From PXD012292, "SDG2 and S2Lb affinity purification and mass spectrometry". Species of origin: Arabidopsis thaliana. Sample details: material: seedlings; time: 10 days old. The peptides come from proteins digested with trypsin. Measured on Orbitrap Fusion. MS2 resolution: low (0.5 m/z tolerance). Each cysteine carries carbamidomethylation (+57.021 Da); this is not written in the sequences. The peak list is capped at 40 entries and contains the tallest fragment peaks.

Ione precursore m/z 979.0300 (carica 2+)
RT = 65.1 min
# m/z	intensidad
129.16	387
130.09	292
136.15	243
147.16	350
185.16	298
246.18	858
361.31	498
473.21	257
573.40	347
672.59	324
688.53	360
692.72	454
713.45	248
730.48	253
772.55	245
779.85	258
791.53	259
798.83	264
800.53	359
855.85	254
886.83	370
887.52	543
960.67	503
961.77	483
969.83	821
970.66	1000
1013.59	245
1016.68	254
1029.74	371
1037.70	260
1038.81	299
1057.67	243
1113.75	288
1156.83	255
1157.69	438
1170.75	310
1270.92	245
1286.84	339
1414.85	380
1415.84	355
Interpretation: ALTEKEQQELVDLVDVK
Confidence: 0.99
Calculated monoisotopic mass: 1956.0415 Da; Mass error: +2.0 ppm; Intensity explained: 47%; Bond coverage: 12 of 16; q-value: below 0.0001; Precursor neutral mass: 1956.045 Da; Order not shown by the fragments: A1-L2, T3-K5, L13-V14
Ion assignments: 129.16 y1-H2O | 147.16 y1 | 185.16 b2 | 246.18 y2 | 361.31 y3 | 573.40 y5 | 672.59 b6 | 688.53 y6 | 772.55 a7 | 800.53 b7 | 969.83 prec-H2O++ | 1029.74 y9 | 1057.67 b9 | 1157.69 y10 | 1170.75 b10 | 1414.85 y12 | 1415.84 y12 isotope